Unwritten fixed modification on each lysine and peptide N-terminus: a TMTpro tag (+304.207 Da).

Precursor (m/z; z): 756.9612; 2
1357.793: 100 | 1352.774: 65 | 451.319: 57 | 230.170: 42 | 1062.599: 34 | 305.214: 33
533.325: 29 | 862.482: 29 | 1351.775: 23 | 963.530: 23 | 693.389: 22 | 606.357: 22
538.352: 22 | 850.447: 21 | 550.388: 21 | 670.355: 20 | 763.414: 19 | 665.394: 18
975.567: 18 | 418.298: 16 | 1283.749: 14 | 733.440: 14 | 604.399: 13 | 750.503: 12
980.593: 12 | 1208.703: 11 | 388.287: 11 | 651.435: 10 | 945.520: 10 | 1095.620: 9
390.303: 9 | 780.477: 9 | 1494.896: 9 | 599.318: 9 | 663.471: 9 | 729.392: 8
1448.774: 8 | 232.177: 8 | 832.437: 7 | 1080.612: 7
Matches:
* LDTESLVK (confident)
Formula: C55[13C]14H119N11[15N]4O21; Error: +1.5 ppm; Matched intensity: 39%; Source protein: Huntingtin (Htt, P42859); Species: Mus musculus; Measured neutral mass: 1511.908 Da; Stretches of unproven order: T3-E4
Peak labels:
305.21 → whole tag
390.30 → a1
418.30 → b1
451.32 → y1
533.33 → b2
550.39 → y2
663.47 → y3
750.50 → y4
763.41 → b4
832.44 → b5-18
850.45 → b5
945.52 → b6-18
963.53 → b6
980.59 → y6
1062.60 → b7
1095.62 → y7

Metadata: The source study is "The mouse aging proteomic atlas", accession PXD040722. Sample species: Mus musculus. Sample conditions: strain: C57BL/6J; genotype: wild type; mixed in run: ages 6, 15, 24 and 30 months. Protease for the digest: trypsin. Analysis was carried out on Orbitrap Fusion Lumos.